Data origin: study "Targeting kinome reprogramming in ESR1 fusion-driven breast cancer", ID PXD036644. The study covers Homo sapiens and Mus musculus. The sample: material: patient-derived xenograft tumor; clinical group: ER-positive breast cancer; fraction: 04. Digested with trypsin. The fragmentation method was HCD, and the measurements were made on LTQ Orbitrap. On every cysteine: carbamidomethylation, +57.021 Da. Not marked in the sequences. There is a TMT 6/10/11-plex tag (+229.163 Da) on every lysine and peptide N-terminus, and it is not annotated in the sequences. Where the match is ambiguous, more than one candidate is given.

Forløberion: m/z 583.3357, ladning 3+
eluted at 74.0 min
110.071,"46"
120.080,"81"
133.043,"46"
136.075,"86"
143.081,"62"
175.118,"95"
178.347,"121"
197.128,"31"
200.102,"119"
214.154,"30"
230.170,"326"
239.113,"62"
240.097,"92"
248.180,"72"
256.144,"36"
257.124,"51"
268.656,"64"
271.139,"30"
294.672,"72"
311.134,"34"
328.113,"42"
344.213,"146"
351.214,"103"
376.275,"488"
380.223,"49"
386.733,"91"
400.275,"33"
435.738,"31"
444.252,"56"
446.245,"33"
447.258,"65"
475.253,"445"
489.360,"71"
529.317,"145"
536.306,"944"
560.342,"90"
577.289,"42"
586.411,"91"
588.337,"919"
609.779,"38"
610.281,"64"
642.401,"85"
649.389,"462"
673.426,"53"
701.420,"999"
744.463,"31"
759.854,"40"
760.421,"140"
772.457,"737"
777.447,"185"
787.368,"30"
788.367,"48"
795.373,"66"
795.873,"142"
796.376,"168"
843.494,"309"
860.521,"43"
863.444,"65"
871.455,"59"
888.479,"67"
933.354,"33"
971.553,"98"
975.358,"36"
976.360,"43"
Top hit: NMLLAAQQLCK (99%)
Modifications: only the fixed ones
Calculated monoisotopic mass: 1746.9890 Da
Share of listed intensity explained: 73%
Bond coverage: 10 of 10
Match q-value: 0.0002
From protein: Transcription factor AP-2 gamma (TFAP2C, Q92754)
Stretches of unproven order: none
Peak assignments:
* 133.043 = C(cam) immonium
* 143.081 = int. AA
* 200.102 = int. AQ
* 230.170 = cleaved tag
* 257.124 = int. QQ
* 268.656 = y2(2+)
* 271.139 = int. AAQ
* 344.213 = b1
* 376.275 = y1
* 447.258 = a2
* 475.253 = b2
* 536.306 = y2
* 560.342 = a3
* 588.337 = b3
* 649.389 = y3
* 673.426 = a4
* 701.420 = b4
* 744.463 = a5
* 760.421 = y4-NH3
* 772.457 = b5
* 777.447 = y4
* 843.494 = b6
* 888.479 = y5-NH3
* 971.553 = b7